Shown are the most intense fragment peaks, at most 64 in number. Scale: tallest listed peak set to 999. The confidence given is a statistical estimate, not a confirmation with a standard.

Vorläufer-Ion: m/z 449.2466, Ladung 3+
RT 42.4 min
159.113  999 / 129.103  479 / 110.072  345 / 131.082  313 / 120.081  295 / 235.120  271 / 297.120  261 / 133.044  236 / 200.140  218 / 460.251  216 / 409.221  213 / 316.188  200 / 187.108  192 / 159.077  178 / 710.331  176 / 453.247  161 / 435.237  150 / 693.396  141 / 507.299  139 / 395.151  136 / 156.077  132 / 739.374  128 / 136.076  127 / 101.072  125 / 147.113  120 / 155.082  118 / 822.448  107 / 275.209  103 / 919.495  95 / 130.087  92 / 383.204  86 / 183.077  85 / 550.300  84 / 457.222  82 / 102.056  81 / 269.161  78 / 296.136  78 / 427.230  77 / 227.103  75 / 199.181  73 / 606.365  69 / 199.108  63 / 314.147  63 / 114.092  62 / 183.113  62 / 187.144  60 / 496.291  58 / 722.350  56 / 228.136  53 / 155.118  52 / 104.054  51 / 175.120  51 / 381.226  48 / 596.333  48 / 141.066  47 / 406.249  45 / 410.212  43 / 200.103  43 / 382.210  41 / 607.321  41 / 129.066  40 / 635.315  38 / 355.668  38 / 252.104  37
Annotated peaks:
y1 +K 147.113
y2 +K 275.209
y3 +M 406.249
y4 +T 507.299
y5 +V 606.365
y6 +S 693.396
y7 +E 822.448
y8 +P 919.495
y8++ 460.251
b2 +QA 200.103
b3 +N 314.147
b4 +L 427.230
y1-H2O 129.103
y1-NH3 130.087
b2-NH3 183.077
b3-H2O 296.136
b3-NH3 297.120
b4-H2O 409.221
b6-H2O 635.315
b7-H2O 722.350
a1 101.072
immonium E 102.056
immonium M 104.054
Candidate: QANLPESVTMKK [99%]
Elemental formula: C57H100N16O19S | Error: +8.0 ppm | Matched intensity: 33% | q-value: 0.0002 | Source protein: GST C-terminal domain-containing protein (NEMVEDRAFT_v1g247826, A7SWL2) | Protein positions: 235-246 | Protein's organism: Nematostella vectensis | Measured neutral mass: 1344.718 Da | Order not shown by the fragments: Q1-A2

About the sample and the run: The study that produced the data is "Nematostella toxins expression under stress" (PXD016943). Sampled organism(s): Nematostella vectensis. Experimental condition: material: whole polyps (3 females pooled); strain: North Carolina population; treatment: control (20 °C, normal conditions). Digestion enzyme: trypsin. Acquisition details: instrument Q Exactive, fragmentation HCD.